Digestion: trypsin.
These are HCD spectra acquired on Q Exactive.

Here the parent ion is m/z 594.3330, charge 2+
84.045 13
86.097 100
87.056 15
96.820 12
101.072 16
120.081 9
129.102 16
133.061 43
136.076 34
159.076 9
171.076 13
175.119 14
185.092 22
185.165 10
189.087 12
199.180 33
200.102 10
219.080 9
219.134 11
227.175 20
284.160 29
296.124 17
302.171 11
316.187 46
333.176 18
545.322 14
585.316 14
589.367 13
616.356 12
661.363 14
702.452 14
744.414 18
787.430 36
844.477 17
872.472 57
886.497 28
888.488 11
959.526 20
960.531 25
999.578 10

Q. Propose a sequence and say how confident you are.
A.
1) STLVNQLVGEK (99%)

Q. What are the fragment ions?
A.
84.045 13 imm. E-H2O
86.097 100 imm. L/I
87.056 15 imm. N
96.820 12 ?
101.072 16 imm. Q
120.081 9 ?
129.102 16 y_1-H2O
133.061 43 ?
136.076 34 ?
159.076 9 ?
171.076 13 b_2-H2O
175.119 14 ?
185.092 22 ?
185.165 10 ?
189.087 12 b_2
199.180 33 ?
200.102 10 ?
219.080 9 ?
219.134 11 ?
227.175 20 ?
284.160 29 b_3-H2O
296.124 17 ?
302.171 11 b_3
316.187 46 ?
333.176 18 y_3
545.322 14 y_5
585.316 14 ?
589.367 13 ?
616.356 12 ?
661.363 14 ?
702.452 14 ?
744.414 18 ?
787.430 36 y_7
844.477 17 ?
872.472 57 ?
886.497 28 y_8
888.488 11 ?
959.526 20 ?
960.531 25 ?
999.578 10 y_9